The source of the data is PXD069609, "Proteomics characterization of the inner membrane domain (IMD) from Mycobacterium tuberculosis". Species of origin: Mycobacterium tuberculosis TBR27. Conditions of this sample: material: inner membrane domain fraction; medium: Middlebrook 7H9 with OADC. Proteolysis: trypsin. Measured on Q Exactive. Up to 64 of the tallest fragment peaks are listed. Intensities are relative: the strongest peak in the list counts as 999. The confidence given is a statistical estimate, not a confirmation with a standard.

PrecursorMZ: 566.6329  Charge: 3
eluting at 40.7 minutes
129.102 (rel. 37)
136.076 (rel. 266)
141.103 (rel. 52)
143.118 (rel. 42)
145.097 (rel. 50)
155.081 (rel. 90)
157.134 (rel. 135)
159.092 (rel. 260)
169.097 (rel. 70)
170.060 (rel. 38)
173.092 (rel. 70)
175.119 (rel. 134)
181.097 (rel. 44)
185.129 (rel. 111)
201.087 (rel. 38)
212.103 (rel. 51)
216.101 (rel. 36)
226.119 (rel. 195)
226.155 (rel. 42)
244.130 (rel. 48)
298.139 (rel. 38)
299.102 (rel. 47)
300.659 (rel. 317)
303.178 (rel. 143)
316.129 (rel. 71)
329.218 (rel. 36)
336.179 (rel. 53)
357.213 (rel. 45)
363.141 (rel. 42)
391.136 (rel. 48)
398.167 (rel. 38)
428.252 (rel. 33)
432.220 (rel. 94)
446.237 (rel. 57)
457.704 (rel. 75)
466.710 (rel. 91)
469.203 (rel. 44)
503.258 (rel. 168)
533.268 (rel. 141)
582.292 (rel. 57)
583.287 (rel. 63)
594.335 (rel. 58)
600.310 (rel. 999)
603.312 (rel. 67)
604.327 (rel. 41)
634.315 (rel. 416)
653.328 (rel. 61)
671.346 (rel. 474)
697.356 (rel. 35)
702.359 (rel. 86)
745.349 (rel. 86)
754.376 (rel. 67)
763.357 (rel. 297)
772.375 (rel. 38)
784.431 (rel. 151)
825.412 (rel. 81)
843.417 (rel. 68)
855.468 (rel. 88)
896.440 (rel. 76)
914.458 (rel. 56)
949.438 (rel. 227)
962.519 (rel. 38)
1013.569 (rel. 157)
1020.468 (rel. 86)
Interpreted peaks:
  175.119 y1
  303.178 y3
  432.220 y4
  503.258 y5
  600.310 y6
  300.659 y6^2+
  671.346 y7
  336.179 y7^2+
  784.431 y8
  855.468 y9
  173.092 b2
  244.130 b3
  357.213 b4
  428.252 b5
  843.417 b10
  914.458 b11
  583.287 y6-NH3
  155.081 b2-H2O
  226.119 b3-H2O
  697.356 b8-H2O
  754.376 b9-H2O
  825.412 b10-H2O
  896.440 b11-H2O
  145.097 a2
  329.218 a4
  141.103 int. AP-CO
  157.134 int. AL-CO
  169.097 int. AP
  185.129 int. AL
  201.087 int. AE
  216.101 int. GTG
  298.139 int. PAE
Candidate sequences: {"ATALAEGTGAAIAPAEGAR": "99%"}
Elemental formula: C71H120N22O26 | Monoisotopic mass: 1696.8744 Da | Matched intensity: 57% | Protein: Mycolipanoate synthase (msl3, A0A089QRB9) | Organism: Mycobacterium tuberculosis | Residues the ladder does not order: A1-T2, E6-A10, G17-A18